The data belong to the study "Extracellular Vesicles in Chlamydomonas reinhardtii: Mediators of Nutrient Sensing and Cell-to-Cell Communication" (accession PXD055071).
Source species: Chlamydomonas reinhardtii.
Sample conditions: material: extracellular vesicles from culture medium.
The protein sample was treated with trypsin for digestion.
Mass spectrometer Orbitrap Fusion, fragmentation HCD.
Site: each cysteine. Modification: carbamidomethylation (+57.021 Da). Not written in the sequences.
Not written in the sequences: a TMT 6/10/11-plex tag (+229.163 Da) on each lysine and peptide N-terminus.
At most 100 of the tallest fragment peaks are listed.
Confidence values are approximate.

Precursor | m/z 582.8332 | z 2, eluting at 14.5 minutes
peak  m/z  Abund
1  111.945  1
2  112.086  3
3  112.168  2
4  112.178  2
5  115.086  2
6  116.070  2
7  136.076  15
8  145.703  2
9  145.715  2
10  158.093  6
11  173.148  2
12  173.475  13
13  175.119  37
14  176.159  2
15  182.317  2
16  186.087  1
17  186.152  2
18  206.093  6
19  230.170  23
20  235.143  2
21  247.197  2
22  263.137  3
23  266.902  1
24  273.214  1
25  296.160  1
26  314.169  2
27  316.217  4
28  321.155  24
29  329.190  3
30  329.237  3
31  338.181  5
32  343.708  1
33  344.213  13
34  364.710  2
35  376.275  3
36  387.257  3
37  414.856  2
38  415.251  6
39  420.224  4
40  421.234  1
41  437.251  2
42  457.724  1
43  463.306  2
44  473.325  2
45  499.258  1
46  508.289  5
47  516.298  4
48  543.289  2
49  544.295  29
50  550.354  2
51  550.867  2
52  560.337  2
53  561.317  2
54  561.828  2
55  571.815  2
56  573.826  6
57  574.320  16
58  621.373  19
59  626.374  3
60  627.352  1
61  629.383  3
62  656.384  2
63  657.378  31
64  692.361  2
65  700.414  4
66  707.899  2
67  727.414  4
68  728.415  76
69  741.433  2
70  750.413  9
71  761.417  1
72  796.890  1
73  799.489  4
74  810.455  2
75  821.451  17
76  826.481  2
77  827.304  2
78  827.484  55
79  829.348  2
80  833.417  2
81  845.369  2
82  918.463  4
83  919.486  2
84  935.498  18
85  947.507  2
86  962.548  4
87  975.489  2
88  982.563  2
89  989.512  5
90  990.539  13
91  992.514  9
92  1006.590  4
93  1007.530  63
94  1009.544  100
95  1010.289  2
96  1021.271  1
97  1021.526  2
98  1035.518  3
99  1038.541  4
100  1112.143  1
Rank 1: NAELAVYR
Chance of being right: 99%
Other contenders: nothing close
Mods: only the fixed ones
Monoisotopic mass: 1163.6502 Da
Precursor mass error: +1.4 ppm
Intensity explained: 57%
Backbone bonds with an ion: 7 of 7
Source protein: Intraflagellar transport protein 80 (CHLRE_03g204150v5, A5Z0S9)
Position in protein: 657-664
Protein's organism: Chlamydomonas reinhardtii
Precursor neutral mass: 1163.652 Da
Residues whose order the peaks leave open: none
Assignments:
* 112.086 = imm. R-17
* 136.076 = imm. Y
* 158.093 = y1-17
* 175.119 = y1
* 230.170 = tag ion
* 235.143 = int(VY-28)
* 263.137 = int(VY)
* 296.160 = int(AEL-18)
* 314.169 = int(AEL)
* 316.217 = a1
* 321.155 = y2-17
* 338.181 = y2
* 344.213 = b1
* 387.257 = a2
* 415.251 = b2
* 420.224 = y3-17
* 437.251 = y3
* 508.289 = y4
* 516.298 = a3
* 544.295 = b3
* 573.826 = precursor-18(2+)
* 574.320 = precursor-17(2+)
* 621.373 = y5
* 629.383 = a4
* 657.378 = b4
* 728.415 = b5
* 750.413 = y6
* 799.489 = a6
* 810.455 = b6-17
* 821.451 = y7
* 827.484 = b6
* 962.548 = a7
* 990.539 = b7